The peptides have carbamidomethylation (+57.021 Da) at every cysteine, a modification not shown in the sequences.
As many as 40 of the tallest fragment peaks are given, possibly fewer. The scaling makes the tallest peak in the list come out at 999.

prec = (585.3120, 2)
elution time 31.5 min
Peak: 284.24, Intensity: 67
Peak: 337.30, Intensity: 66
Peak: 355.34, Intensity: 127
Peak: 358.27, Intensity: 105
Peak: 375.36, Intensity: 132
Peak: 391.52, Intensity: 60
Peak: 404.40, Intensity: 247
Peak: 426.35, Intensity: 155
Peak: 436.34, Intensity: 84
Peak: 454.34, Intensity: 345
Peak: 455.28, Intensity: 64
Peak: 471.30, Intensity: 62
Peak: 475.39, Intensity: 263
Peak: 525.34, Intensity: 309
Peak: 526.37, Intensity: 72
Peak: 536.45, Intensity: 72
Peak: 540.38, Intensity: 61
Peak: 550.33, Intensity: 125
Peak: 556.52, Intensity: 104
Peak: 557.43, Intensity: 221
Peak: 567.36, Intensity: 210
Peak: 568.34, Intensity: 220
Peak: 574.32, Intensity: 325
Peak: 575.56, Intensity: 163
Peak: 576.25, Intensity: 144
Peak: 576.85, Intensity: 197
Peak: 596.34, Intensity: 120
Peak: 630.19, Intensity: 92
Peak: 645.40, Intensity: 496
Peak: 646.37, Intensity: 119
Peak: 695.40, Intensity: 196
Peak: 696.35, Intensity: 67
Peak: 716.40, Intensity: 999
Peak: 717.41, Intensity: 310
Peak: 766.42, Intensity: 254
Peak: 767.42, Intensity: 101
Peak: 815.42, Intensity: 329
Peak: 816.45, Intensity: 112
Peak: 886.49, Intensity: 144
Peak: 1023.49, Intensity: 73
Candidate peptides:
1. GPEAVAAVADAAK [0.99]
PTMs: none | Monoisotopic mass: 1168.6088 Da | Precursor error: +0.6 ppm | Intensity explained: 78% | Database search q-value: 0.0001 | Protein: Uncharacterized protein (CHLRE_02g143650v5, A0A2K3E3Z3) | Taxon: Chlamydomonas reinhardtii | Precursor neutral mass: 1168.609 Da | Residues whose order the peaks leave open: G1-E3, D10-A12
Explained peaks: [(284.24, "b_3"), (337.30, "b_4-H2O"), (355.34, "b_4"), (404.40, "y_4"), (426.35, "a_5"), (436.34, "b_5-H2O"), (454.34, "b_5"), (455.28, "b_5 13C"), (475.39, "y_5"), (525.34, "b_6"), (526.37, "b_6 13C"), (568.34, "a_7"), (574.32, "y_6"), (576.25, "p-H2O^2"), (596.34, "b_7"), (645.40, "y_7"), (646.37, "y_7 13C"), (695.40, "b_8"), (696.35, "b_8 13C"), (716.40, "y_8"), (717.41, "y_8 13C"), (766.42, "b_9"), (767.42, "b_9 13C"), (815.42, "y_9"), (816.45, "y_9 13C"), (886.49, "y_10"), (1023.49, "b_12")]

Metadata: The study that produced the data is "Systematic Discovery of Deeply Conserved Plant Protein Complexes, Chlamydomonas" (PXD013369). The sample was prepared from Chlamydomonas reinhardtii. Sample details: run type: fraction series; material: whole cells; fraction: 50. Proteins were digested with trypsin. The experiment used CID for fragmentation. Fragment m/z values are accurate only to about 0.5.